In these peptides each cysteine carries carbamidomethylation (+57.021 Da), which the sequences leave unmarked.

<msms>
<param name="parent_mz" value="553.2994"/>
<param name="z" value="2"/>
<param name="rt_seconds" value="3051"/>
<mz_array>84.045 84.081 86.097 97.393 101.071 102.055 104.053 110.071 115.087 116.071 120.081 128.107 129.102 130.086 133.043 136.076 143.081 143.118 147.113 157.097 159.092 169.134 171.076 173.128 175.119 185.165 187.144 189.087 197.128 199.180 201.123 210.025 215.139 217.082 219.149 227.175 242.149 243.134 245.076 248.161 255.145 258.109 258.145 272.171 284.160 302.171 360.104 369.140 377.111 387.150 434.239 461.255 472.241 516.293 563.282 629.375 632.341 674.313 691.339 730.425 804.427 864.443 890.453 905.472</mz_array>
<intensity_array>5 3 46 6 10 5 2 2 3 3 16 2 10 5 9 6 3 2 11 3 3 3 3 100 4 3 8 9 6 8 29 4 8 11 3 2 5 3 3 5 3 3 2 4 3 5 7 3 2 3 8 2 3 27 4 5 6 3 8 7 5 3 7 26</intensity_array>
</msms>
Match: TVTLQEWTK
How sure: firm, 99%
Mods: none; Mass error: +2.5 ppm; Bonds covered: 7 of 8; Precursor neutral mass: 1104.584 Da
Ions assigned: 84.05 -> Imm-E-H2O, 84.08 -> Imm-K-NH3, 86.10 -> Imm-L/I, 101.07 -> Imm-Q, 102.06 -> Imm-E, 129.10 -> y1-H2O, 130.09 -> y1-NH3, 147.11 -> y1, 159.09 -> Imm-W, 173.13 -> a2, 187.14 -> TL-CO internal, 197.13 -> TL-H2O internal, 201.12 -> b2, 215.14 -> TL internal, 242.15 -> LQ internal, 248.16 -> y2, 258.11 -> QE internal, 284.16 -> b3-H2O, 302.17 -> b3, 434.24 -> y3, 472.24 -> TLQE internal, 563.28 -> y4, 674.31 -> y5-NH3, 691.34 -> y5, 804.43 -> y6, 905.47 -> y7

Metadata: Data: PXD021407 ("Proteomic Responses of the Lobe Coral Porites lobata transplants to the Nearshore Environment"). The biological source of the sample is Porites lobata. Conditions of this sample: material: coral fragment; extract: host S9 post-mitochondrial protein fraction, tryptic digest. enzyme=trypsin. These are HCD spectra acquired on Q Exactive.